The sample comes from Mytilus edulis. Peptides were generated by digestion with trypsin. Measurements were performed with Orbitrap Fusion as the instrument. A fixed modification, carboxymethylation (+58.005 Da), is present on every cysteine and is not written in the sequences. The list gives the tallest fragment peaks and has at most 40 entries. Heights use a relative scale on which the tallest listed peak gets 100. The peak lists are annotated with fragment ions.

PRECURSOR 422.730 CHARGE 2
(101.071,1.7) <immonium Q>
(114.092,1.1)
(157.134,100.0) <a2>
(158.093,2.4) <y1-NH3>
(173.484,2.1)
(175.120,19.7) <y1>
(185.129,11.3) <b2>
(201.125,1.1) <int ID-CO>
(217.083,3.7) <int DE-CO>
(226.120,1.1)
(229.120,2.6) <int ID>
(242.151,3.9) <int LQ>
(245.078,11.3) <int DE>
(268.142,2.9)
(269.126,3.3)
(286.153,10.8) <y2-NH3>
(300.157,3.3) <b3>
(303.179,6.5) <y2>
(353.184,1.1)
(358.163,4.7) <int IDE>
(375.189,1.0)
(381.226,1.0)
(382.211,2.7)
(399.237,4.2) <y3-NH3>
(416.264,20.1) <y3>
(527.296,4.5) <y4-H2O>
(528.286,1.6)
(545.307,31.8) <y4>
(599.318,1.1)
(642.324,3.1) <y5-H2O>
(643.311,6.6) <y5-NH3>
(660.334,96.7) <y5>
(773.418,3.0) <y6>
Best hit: AIDELQR
ID confidence: 99%
PTMs: none
Formula: C35H61N11O13
Intensity explained: 95%
Backbone bonds with an ion: 6 of 6
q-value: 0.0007
Protein match: Paramyosin (MEDL_24660, A0A8S3RM96)
Organism: Mytilus edulis
Precursor neutral mass: 843.445 Da